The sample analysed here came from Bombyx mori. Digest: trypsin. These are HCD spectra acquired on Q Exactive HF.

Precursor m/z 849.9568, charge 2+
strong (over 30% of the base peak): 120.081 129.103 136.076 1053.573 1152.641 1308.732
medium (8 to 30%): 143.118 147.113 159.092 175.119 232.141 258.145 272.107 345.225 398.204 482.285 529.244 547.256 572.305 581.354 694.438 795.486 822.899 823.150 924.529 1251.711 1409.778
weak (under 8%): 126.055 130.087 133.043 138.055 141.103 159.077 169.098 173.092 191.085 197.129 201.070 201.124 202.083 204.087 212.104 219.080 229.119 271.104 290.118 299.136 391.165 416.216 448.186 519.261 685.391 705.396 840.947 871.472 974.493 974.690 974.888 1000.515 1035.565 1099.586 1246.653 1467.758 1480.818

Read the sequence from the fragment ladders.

The neutral mass of the precursor (m/z 849.9568, 2+) is 1697.899 Da.

y series, read from the C-terminus, beginning at water plus a proton (19.018):
y1 175.119: +156.101 = R
y2 232.141: +57.022 = G
y3 345.225: +113.084 = L/I
y4 482.285: +137.060 = H
y5 581.354: +99.069 = V
y6 694.438: +113.084 = L/I
y7 795.486: +101.048 = T
y8 924.529: +129.043 = E
y9 1053.573: +129.044 = E
y10 1152.641: +99.068 = V
y11 1251.711: +99.070 = V
y12 1308.732: +57.021 = G
y13 1409.778: +101.046 = T
y14 1480.818: +71.040 = A
Last y ion to MH+: 218.09 = a gap, perhaps A + F, or A + M(+15.99), or M + S

The b-ion series, read from the N-terminus, with a start of 1.007 (one proton):
b2 219.080: +218.073 = a gap, perhaps A + M(+15.99), or M + S
b3 290.118: +71.038 = A
b4 391.165: +101.047 = T
b5 448.186: +57.021 = G
b6 547.256: +99.070 = V
b(n) 1467.758: +920.502 = a gap of unknown composition
Going from the last b ion to the whole peptide (MH+ minus water): 213.14 = a gap, perhaps G + R

From these steps alone: [gap 218.073]ATGVVEETLVHLGR. L stands for leucine or isoleucine, which have the same mass.

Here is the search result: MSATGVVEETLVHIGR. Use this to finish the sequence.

218.073: MS, 218.073 by calculation
The peptide's calculated mass is 1697.877 Da.

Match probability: 0.99
Peak annotations:
- 159.077: SA internal
- 173.092: AT internal
- 175.119: y1
- 191.085: a2
- 201.070: b2-H2O
- 201.124: VE-CO internal
- 219.080: b2
- 229.119: VE internal
- 232.141: y2
- 258.145: TGV internal
- 272.107: b3-H2O
- 290.118: b3
- 345.225: y3
- 391.165: b4
- 448.186: b5
- 482.285: y4
- 519.261: a6
- 529.244: b6-H2O
- 547.256: b6
- 581.354: y5
- 694.438: y6
- 705.396: y13(2+)
- 795.486: y7
- 840.947: prec-H2O(2+)
- 924.529: y8
- 1035.565: y9-H2O
- 1053.573: y9
- 1152.641: y10
- 1251.711: y11
- 1308.732: y12
- 1409.778: y13
- 1467.758: b14
- 1480.818: y14